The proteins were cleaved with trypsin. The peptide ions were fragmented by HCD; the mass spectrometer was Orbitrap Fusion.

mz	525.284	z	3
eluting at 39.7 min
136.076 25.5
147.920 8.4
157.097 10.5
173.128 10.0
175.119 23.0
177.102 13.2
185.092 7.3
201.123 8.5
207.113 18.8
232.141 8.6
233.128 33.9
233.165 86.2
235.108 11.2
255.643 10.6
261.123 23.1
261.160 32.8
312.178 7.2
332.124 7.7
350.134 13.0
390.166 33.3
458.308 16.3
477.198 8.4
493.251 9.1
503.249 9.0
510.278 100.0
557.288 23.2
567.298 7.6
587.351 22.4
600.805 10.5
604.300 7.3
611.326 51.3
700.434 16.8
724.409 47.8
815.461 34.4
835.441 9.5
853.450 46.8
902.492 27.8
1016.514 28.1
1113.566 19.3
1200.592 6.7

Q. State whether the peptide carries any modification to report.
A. None to report.

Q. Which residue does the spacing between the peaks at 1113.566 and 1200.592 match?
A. Gap of 87.026 observed, consistent with residue mass 87.032 for serine (S).

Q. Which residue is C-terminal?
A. Arginine, symbol R.

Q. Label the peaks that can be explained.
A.
136.076 Y immonium
157.097 SP-CO internal
173.128 LS-CO internal
175.119 y1
185.092 SP internal
201.123 LS internal
233.128 PY-CO internal
233.165 a2
255.643 y4^2
261.123 PY internal
261.160 b2
312.178 y2
390.166 PYE internal
477.198 SPYE internal
493.251 y4-NH3
503.249 PYEL internal
510.278 y4
557.288 y9^2
600.805 y10^2
604.300 PYELT internal
611.326 y5
724.409 y6
835.441 y7-H2O
853.450 y7
1016.514 y8
1113.566 y9
1200.592 y10

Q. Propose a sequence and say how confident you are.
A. LFLSPYELTPTHR
ID confidence: firm, 99%

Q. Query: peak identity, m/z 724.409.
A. Peak at m/z 724.409, assigned y6: the last 6 residues (LTPTHR), charge 1+.